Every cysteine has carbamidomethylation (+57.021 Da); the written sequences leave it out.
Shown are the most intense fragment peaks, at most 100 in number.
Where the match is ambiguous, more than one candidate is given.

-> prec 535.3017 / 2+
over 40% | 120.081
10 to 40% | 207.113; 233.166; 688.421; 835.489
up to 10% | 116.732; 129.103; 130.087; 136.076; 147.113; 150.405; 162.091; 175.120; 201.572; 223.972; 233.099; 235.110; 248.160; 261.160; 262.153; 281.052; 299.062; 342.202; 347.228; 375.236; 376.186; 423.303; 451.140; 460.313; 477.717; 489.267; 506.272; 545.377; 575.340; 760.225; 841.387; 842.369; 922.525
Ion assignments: 147.113 is y1, 248.160 is y2, 347.228 is y3, 460.313 is y4, 575.340 is y5, 688.421 is y6, 835.489 is y7, 922.525 is y8, 235.110 is b2, 129.103 is y1-H2O, 130.087 is y1-NH3, 207.113 is a2, 233.166 is int FL-CO, 261.160 is int FL, 342.202 is int LDL, 376.186 is int FLD, 489.267 is int FLDL, 120.081 is immonium F
Match: FSFLDLVTK [0.99]
Modified residues: none
Chemical formula: C52H80N10O14
Intensity explained: 71%
Cleavages seen: 8 of 8
Specificity: one end was not made by the enzyme
Order not shown by the fragments: none

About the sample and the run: The study characterises S-adenosylmethionine synthetase (PfSAMS) of Plasmodium falciparum with a conditional knockdown and proximity-dependent biotin identification (BioID). Parasite lines expressing PfSAMS fused to GFP-BirA were biotin-labelled, and biotinylated proteins from schizonts or gametocytes were enriched on streptavidin and compared with controls to define the PfSAMS interaction network. Digestion enzyme: trypsin. The experiment used HCD for fragmentation.